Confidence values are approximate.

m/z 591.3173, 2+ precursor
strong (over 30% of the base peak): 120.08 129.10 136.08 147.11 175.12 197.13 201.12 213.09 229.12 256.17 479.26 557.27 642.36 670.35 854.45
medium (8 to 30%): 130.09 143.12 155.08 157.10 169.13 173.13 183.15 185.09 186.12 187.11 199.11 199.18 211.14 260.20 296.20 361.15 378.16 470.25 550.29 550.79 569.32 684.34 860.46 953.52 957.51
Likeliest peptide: DIVGLDSGHIR - very high
Modifications: none | Chemical formula: C50H84N16O17 | Calculated mass: 1180.6200 Da | Precursor mass error: +0.0 ppm | Matched intensity: 22% | Cleavages seen: 5 of 10 | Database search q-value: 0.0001 | Measured neutral mass: 1180.620 Da
Peak labels: y1 175.12, a2 201.12, b2 229.12, y5 569.32, y6 684.34, y8 854.45, y9 953.52

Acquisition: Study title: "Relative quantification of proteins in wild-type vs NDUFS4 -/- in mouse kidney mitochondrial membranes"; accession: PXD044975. The specimen is from Mus musculus. Conditions of this sample: material: kidney mitochondrial membranes; genotype: Ndufs4 knockout (-/-); health: Leigh syndrome model; time: age 4-5 weeks. For digestion, trypsin was used. Mass spectrometer Q Exactive HF, fragmentation HCD.